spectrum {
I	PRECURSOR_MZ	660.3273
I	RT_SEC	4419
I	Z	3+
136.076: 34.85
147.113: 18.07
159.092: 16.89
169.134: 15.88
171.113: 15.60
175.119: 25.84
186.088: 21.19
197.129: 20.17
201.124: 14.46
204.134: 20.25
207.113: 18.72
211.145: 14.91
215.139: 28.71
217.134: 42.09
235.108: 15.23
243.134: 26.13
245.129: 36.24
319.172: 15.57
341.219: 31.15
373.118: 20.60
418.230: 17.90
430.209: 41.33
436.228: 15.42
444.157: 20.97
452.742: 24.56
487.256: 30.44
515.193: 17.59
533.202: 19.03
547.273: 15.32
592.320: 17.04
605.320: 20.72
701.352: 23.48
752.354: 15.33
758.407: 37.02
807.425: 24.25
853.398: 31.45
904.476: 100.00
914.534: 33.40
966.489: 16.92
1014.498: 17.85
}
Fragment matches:
  147.11 y_1 +K
  204.13 y_2 +G
  418.23 y_4 +VD
  547.27 y_5 +E
  807.43 y_7 +FL
  904.48 y_8 +P
  452.74 y_8^2
  533.20 b_5
  373.12 b_3-H2O
  444.16 b_4-H2O
  515.19 b_5-H2O
  430.21 int PFGQ
  487.26 int PFLE
  701.35 int PFLEVD
Plausible peptides:
1. ETC[Carbamidomethyl]AAPFGQLPFLEVDGK (prob. 90%)
Formula: C89H135N21O28S
Bonds covered: 7 of 17
Observed mass: 1977.960 Da

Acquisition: Protein digestion was performed with trypsin. The technique used to fragment the peptides was HCD.